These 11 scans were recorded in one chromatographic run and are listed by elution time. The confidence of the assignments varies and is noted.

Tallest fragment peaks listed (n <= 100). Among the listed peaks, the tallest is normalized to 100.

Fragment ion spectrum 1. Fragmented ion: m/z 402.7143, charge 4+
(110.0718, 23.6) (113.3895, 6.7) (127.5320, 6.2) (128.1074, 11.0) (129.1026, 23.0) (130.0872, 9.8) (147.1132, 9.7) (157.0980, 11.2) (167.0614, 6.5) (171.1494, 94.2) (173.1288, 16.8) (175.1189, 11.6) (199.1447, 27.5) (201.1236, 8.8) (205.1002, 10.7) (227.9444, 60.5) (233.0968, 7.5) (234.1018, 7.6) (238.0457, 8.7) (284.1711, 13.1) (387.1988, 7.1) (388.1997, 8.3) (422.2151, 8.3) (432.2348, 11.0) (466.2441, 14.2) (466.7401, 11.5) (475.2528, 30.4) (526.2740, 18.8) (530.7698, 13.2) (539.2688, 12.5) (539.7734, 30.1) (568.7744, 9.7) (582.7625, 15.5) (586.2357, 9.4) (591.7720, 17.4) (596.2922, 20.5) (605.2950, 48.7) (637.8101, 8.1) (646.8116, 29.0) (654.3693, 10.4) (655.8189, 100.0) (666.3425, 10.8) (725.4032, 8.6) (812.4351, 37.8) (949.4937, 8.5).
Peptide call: VVVTMEHSAKGNAHK (firm)
Neutral mass: 1606.828 Da
Annotated peaks:
- 147.1132: y1
- 284.1711: y2
- 526.2740: y5
- 654.3693: y6
- 725.4032: y7
- 812.4351: y8
- 949.4937: y9
- 475.2528: y9++
- 539.7734: y10++
- 605.2950: y11++
- 655.8189: y12++
- 199.1447: b2
- 129.1026: y1-H2O
- 130.0872: y1-NH3
- 466.2441: y9-H2O++
- 466.7401: y9-NH3++
- 530.7698: y10-H2O++
- 596.2922: y11-H2O++
- 646.8116: y12-H2O++
- 171.1494: a2
- 173.1288: internal VT-CO
- 201.1236: internal VT
- 205.1002: internal TM-CO
- 233.0968: internal TM
- 110.0718: imm. H

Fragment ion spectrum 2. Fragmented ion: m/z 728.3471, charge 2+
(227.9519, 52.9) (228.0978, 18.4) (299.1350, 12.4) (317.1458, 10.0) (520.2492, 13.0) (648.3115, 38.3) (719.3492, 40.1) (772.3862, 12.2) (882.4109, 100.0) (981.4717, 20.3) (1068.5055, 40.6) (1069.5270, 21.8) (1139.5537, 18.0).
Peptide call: ASSAASVYAGAGGSGSR (good)
Neutral mass: 1454.680 Da
Annotated peaks:
- 520.2492: y6
- 648.3115: y8
- 719.3492: y9
- 882.4109: y10
- 981.4717: y11
- 1068.5055: y12
- 1139.5537: y13
- 317.1458: b4
- 228.0978: b3-H2O
- 299.1350: b4-H2O

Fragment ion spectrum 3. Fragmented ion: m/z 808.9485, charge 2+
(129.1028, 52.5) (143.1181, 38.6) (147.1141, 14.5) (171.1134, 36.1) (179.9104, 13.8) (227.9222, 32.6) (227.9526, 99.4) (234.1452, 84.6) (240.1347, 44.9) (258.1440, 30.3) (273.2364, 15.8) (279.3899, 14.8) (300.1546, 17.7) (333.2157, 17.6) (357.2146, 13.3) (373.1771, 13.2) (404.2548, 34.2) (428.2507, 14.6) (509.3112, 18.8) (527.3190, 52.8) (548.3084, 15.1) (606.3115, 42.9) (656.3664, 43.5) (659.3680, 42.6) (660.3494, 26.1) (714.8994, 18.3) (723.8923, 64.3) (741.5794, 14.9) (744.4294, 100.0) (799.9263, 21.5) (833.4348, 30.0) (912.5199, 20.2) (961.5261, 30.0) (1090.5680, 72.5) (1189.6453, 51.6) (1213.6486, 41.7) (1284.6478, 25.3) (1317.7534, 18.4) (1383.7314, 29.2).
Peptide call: AVEKVEKQVSDAVSK (firm)
Neutral mass: 1615.882 Da
Annotated peaks:
- 147.1141: y1
- 234.1452: y2
- 333.2157: y3
- 404.2548: y4
- 606.3115: y6
- 833.4348: y8
- 961.5261: y9
- 1090.5680: y10
- 1189.6453: y11
- 1317.7534: y12
- 659.3680: y12++
- 723.8923: y13++
- 171.1134: b2
- 300.1546: b3
- 428.2507: b4
- 527.3190: b5
- 656.3664: b6
- 912.5199: b8
- 1213.6486: b11
- 1383.7314: b13
- 129.1028: y1-H2O
- 714.8994: y13-H2O++
- 509.3112: b5-H2O
- 143.1181: a2
- 799.9263: prec-H2O++
- 240.1347: internal EK-H2O
- 258.1440: internal EK
- 357.2146: internal VEK

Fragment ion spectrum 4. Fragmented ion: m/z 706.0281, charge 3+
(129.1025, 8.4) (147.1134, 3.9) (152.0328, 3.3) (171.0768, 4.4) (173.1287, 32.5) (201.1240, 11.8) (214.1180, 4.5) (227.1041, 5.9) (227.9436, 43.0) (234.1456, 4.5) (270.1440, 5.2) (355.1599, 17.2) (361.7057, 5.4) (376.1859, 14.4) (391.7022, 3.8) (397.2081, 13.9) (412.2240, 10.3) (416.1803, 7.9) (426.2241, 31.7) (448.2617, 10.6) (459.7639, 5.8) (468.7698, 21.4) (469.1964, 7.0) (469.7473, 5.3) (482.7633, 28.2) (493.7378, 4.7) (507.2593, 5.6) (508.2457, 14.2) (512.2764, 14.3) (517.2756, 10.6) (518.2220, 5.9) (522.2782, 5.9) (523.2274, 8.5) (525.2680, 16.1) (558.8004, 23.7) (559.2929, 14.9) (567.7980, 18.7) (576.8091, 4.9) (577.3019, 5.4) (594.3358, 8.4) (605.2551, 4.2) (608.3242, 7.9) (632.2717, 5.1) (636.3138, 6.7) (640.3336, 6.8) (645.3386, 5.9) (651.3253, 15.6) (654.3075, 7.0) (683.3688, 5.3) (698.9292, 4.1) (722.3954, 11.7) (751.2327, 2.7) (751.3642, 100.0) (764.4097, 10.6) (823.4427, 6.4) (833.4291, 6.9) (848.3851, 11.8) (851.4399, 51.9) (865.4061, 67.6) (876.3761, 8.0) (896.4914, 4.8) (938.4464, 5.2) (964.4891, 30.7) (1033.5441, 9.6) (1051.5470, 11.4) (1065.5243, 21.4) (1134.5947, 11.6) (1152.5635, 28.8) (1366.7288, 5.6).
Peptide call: TVKHGAGAEISTVNPEQYSK (firm)
Neutral mass: 2115.062 Da
Annotated peaks:
- 147.1134: y1
- 234.1456: y2
- 397.2081: y3
- 525.2680: y4
- 654.3075: y5
- 751.3642: y6
- 376.1859: y6++
- 865.4061: y7
- 1065.5243: y9
- 1152.5635: y10
- 201.1240: b2
- 594.3358: b6
- 722.3954: b8
- 361.7057: b8++
- 851.4399: b9
- 426.2241: b9++
- 482.7633: b10++
- 1051.5470: b11
- 576.8091: b12++
- 683.3688: b14++
- 129.1025: y1-H2O
- 507.2593: y4-H2O
- 508.2457: y4-NH3
- 848.3851: y7-NH3
- 448.2617: b4-H2O
- 833.4291: b9-H2O
- 1033.5441: b11-H2O
- 517.2756: b11-H2O++
- 1134.5947: b12-H2O
- 567.7980: b12-H2O++
- 173.1287: a2
- 823.4427: a9
- 214.1180: internal VN
- 227.1041: internal PE
- 355.1599: internal PEQ
- 518.2220: internal PEQY
- 605.2551: internal PEQYS

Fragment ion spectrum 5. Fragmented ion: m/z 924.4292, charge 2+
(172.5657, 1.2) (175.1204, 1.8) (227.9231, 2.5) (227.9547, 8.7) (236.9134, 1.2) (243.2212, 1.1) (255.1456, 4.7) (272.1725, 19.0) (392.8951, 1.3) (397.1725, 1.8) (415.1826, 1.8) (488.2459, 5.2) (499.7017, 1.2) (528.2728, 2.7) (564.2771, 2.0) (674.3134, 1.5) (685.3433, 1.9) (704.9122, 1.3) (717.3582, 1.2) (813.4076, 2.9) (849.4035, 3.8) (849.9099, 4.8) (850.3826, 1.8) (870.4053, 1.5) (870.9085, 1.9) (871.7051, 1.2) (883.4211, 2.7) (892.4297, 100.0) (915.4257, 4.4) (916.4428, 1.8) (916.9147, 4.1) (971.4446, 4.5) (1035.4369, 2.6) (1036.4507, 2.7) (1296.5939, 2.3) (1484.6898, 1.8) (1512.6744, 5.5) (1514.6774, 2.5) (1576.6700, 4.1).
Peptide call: [Acetyl]-AATELERPSSM[Oxidation]ESEPR (good)
Protein: Septin (Sept8, A0AAX6NTR3)
Neutral mass: 1846.844 Da
Annotated peaks:
- 175.1204: y1
- 272.1725: y2
- 488.2459: y4
- 1035.4369: y9
- 415.1826: b4
- 528.2728: b5
- 813.4076: b7
- 1576.6700: b14
- 255.1456: y2-NH3
- 971.4446: y9-CH4SO
- 397.1725: b4-H2O
- 1512.6744: b14-CH4SO
- 892.4297: prec-CH4SO++
- 915.4257: prec-H2O++

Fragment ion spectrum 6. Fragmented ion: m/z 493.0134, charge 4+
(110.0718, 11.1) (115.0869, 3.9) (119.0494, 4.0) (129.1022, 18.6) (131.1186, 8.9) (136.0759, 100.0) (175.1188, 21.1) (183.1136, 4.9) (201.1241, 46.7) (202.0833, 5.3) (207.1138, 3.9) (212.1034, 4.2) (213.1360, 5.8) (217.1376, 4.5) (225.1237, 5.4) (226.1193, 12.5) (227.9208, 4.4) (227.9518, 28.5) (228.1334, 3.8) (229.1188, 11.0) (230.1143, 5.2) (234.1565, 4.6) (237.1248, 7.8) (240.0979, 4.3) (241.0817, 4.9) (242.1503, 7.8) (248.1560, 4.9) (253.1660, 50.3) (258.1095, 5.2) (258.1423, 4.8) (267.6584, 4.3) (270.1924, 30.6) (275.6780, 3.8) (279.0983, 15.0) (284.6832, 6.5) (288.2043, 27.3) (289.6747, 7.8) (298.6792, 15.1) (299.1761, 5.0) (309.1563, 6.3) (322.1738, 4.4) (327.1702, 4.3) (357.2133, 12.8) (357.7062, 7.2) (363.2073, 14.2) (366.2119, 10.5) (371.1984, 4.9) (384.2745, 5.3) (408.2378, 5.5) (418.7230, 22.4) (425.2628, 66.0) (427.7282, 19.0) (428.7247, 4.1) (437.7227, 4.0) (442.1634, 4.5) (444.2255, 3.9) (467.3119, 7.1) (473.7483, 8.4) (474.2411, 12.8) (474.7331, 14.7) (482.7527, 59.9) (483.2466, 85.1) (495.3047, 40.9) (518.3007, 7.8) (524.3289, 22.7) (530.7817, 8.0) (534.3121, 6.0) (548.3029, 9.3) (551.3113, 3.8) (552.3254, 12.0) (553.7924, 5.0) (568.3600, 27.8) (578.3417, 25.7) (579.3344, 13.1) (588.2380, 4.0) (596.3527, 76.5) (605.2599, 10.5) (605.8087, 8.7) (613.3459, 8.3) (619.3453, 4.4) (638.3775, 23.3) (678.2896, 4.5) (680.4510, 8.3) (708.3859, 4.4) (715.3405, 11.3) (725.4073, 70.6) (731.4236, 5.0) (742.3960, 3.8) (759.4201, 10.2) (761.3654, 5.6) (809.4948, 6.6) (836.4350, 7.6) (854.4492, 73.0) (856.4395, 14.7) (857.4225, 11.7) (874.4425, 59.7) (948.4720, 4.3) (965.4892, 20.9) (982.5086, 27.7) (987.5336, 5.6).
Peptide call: LRPQTYDLQESNVHLR (firm)
Neutral mass: 1968.024 Da
Annotated peaks:
- 175.1188: y1
- 288.2043: y2
- 425.2628: y3
- 213.1360: y3++
- 524.3289: y4
- 638.3775: y5
- 725.4073: y6
- 363.2073: y6++
- 854.4492: y7
- 427.7282: y7++
- 982.5086: y8
- 548.3029: y9++
- 605.8087: y10++
- 270.1924: b2
- 495.3047: b4
- 248.1560: b4++
- 596.3527: b5
- 298.6792: b5++
- 759.4201: b6
- 874.4425: b7
- 437.7227: b7++
- 987.5336: b8
- 408.2378: y3-NH3
- 708.3859: y6-NH3
- 836.4350: y7-H2O
- 418.7230: y7-H2O++
- 965.4892: y8-NH3
- 482.7527: y8-H2O++
- 483.2466: y8-NH3++
- 253.1660: b2-NH3
- 578.3417: b5-H2O
- 579.3344: b5-NH3
- 289.6747: b5-H2O++
- 742.3960: b6-NH3
- 856.4395: b7-H2O
- 857.4225: b7-NH3
- 428.7247: b7-H2O++
- 467.3119: a4
- 568.3600: a5
- 731.4236: a6
- 201.1241: internal DL-CO
- 202.0833: internal SN
- 212.1034: internal QT-H2O
- 226.1193: internal PQ
- 229.1188: internal DL
- 230.1143: internal QT
- 240.0979: internal QE-H2O
- 242.1503: internal LQ
- 258.1095: internal QE
- 279.0983: internal YD
- 605.2599: internal PQTYD
- 110.0718: imm. H
- 136.0759: imm. Y

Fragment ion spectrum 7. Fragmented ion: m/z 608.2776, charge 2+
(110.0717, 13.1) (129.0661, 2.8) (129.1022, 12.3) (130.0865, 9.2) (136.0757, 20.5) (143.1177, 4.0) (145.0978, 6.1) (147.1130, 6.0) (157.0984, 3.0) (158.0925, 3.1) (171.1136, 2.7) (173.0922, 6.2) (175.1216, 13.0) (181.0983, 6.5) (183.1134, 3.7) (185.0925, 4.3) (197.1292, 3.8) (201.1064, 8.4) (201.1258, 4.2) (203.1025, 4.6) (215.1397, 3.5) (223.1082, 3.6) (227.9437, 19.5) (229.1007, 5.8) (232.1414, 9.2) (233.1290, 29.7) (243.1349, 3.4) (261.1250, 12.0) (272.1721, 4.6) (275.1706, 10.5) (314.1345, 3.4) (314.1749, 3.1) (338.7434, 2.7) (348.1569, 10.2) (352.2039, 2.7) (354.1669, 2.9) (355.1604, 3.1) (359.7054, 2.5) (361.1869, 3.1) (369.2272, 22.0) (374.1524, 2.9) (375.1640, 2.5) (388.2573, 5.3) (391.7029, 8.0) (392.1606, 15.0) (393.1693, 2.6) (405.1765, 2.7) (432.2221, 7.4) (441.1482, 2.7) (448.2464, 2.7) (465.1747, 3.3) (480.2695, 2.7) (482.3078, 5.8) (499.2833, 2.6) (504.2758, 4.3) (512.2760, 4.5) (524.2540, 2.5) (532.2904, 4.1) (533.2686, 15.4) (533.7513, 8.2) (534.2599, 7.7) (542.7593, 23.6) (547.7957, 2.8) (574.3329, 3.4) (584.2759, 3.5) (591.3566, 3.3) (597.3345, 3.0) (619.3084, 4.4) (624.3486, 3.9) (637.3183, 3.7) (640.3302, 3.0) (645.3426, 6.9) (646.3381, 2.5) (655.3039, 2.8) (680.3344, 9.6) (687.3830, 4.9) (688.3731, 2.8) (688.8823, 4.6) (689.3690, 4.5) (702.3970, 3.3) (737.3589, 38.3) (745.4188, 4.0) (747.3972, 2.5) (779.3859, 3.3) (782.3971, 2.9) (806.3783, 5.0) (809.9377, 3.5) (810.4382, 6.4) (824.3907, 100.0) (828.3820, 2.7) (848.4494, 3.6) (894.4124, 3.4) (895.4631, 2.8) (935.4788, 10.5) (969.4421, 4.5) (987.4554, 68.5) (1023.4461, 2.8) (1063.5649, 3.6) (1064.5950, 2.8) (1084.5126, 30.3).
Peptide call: MPYSGFTAEGR (firm)
Neutral mass: 1214.541 Da
Annotated peaks:
- 175.1216: y1
- 232.1414: y2
- 361.1869: y3
- 432.2221: y4
- 533.2686: y5
- 680.3344: y6
- 737.3589: y7
- 824.3907: y8
- 987.4554: y9
- 1084.5126: y10
- 542.7593: y10++
- 229.1007: b2
- 392.1606: b3
- 158.0925: y1-NH3
- 806.3783: y8-H2O
- 969.4421: y9-H2O
- 533.7513: y10-H2O++
- 374.1524: b3-H2O
- 201.1064: a2
- 145.0978: internal TA-CO
- 173.0922: internal TA
- 233.1290: internal PY-CO
- 261.1250: internal PY
- 348.1569: internal PYS
- 405.1765: internal PYSG
- 136.0757: imm. Y

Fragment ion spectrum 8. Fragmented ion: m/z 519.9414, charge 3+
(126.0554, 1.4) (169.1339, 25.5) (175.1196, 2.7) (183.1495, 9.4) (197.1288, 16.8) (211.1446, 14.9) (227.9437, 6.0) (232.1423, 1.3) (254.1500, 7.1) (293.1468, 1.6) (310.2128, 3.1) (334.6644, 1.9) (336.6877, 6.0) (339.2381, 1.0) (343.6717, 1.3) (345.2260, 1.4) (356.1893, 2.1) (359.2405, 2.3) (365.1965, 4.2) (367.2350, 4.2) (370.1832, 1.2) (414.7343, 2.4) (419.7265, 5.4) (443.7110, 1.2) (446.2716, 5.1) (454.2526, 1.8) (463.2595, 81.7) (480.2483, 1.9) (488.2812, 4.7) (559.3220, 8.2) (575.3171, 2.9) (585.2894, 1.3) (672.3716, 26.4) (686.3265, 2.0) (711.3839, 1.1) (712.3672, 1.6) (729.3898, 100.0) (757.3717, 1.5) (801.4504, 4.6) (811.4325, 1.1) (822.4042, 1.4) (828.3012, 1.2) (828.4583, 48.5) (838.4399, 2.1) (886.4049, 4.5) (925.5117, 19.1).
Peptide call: SPRPM[Oxidation]TAELAEALR (good)
Neutral mass: 1556.802 Da
Annotated peaks:
- 175.1196: y1
- 359.2405: y3
- 488.2812: y4
- 559.3220: y5
- 801.4504: y7
- 585.2894: b5
- 293.1468: b5++
- 686.3265: b6
- 343.6717: b6++
- 757.3717: b7
- 886.4049: b8
- 443.7110: b8++
- 334.6644: b6-H2O++
- 370.1832: b7-H2O++
Further peaks fit a co-eluting peptide: IPVGPETLGR/2 at m/z 519.80, with b2 211.1446, y2 232.1423, b3 310.2128, y3 345.2260, b4 367.2350, y4 446.2716, y5 575.3171, y6 672.3716, y7 729.3898, y8 828.4583, y9 925.5117

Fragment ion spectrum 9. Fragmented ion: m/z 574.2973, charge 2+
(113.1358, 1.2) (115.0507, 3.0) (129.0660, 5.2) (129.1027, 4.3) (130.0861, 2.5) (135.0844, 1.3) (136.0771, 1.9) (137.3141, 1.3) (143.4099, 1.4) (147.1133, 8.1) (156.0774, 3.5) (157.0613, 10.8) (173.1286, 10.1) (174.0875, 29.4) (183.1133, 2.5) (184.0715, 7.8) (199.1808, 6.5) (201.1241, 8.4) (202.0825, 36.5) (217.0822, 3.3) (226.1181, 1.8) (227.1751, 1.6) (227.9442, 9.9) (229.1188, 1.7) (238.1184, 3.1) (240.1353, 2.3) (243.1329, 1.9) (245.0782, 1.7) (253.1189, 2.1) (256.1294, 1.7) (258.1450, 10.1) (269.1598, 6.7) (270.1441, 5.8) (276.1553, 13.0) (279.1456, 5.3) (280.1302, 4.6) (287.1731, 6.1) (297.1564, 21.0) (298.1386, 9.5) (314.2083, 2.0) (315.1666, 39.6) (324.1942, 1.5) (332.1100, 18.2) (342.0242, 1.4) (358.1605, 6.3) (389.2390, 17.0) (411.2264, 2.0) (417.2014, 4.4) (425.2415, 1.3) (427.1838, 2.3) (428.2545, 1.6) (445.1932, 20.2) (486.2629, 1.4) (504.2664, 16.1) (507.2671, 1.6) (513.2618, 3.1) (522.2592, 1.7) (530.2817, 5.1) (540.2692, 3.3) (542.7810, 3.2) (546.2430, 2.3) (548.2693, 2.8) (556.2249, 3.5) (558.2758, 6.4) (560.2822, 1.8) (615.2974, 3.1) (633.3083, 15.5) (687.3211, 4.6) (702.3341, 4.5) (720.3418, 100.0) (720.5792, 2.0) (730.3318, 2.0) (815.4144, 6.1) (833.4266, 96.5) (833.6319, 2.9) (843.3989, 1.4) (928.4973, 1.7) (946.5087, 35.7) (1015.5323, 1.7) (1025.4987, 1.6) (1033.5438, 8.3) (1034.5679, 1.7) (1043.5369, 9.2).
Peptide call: NSLLSEDLEK (firm)
Neutral mass: 1146.580 Da
Annotated peaks:
- 147.1133: y1
- 276.1553: y2
- 389.2390: y3
- 504.2664: y4
- 633.3083: y5
- 720.3418: y6
- 833.4266: y7
- 946.5087: y8
- 1033.5438: y9
- 202.0825: b2
- 315.1666: b3
- 428.2545: b4
- 129.1027: y1-H2O
- 130.0861: y1-NH3
- 258.1450: y2-H2O
- 615.2974: y5-H2O
- 702.3341: y6-H2O
- 815.4144: y7-H2O
- 928.4973: y8-H2O
- 1015.5323: y9-H2O
- 184.0715: b2-H2O
- 297.1564: b3-H2O
- 298.1386: b3-NH3
- 411.2264: b4-NH3
- 174.0875: a2
- 287.1731: a3
- 173.1286: internal SL-CO
- 183.1133: internal SL-H2O
- 199.1808: internal LL-CO
- 201.1241: internal SL
- 217.0822: internal SE
- 227.1751: internal LL
- 229.1188: internal DL
- 243.1329: internal LE
- 245.0782: internal ED
- 314.2083: internal SLL
- 332.1100: internal SED
- 358.1605: internal EDL
- 445.1932: internal LSED

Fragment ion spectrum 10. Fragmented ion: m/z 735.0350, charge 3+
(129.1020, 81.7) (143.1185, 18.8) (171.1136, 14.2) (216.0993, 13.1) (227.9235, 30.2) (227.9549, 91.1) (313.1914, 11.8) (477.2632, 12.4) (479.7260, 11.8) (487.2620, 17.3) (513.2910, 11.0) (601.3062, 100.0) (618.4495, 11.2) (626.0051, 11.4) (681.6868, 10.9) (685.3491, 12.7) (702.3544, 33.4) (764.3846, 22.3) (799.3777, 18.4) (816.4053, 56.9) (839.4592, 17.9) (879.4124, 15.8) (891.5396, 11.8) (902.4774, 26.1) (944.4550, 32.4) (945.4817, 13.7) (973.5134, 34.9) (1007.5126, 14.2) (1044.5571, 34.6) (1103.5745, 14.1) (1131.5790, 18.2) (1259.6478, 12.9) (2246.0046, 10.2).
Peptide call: AVADRLFEAASQQNTPSQNR (good)
Neutral mass: 2202.083 Da
Annotated peaks:
- 601.3062: y5
- 702.3544: y6
- 816.4053: y7
- 944.4550: y8
- 171.1136: b2
- 902.4774: b8
- 973.5134: b9
- 487.2620: b9++
- 1044.5571: b10
- 1131.5790: b11
- 1259.6478: b12
- 799.3777: y7-NH3
- 685.3491: b13-H2O++
- 143.1185: a2
- 216.0993: internal SQ

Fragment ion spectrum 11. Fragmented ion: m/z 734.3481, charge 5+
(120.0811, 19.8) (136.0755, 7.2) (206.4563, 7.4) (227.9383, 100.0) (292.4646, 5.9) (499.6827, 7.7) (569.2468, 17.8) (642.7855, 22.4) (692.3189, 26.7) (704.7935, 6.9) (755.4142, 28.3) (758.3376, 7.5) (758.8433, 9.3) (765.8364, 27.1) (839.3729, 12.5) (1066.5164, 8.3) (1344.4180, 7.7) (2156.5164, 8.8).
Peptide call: RDEDAENLGHFVM[Oxidation]FPANGNIDLMYFPYYGKK (tentative)
Neutral mass: 3666.704 Da
Annotated peaks:
- 755.4142: y6
- 569.2468: b10++
- 642.7855: b11++
- 692.3189: b12++
- 765.8364: b13++
- 839.3729: b14++
- 120.0811: imm. F
- 136.0755: imm. Y

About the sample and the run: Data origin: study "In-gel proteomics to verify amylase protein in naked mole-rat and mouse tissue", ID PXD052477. Species in the dataset: Mus musculus and Heterocephalus glaber. The study asks how naked mole-rat hearts handle glycogen under anoxia and whether amylase protein is present in naked mole-rat and mouse organs. Heart, liver and brain homogenates from both species were separated by SDS-PAGE, and bands in the expected amylase size ranges were excised and analysed by proteomics to verify amylase. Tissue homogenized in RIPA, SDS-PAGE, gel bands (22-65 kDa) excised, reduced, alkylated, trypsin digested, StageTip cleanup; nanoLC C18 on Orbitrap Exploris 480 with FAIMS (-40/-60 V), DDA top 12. Sample details: extract: in-gel tryptic digest. The protease used was trypsin. How were the spectra acquired? On Orbitrap Exploris 480, using HCD.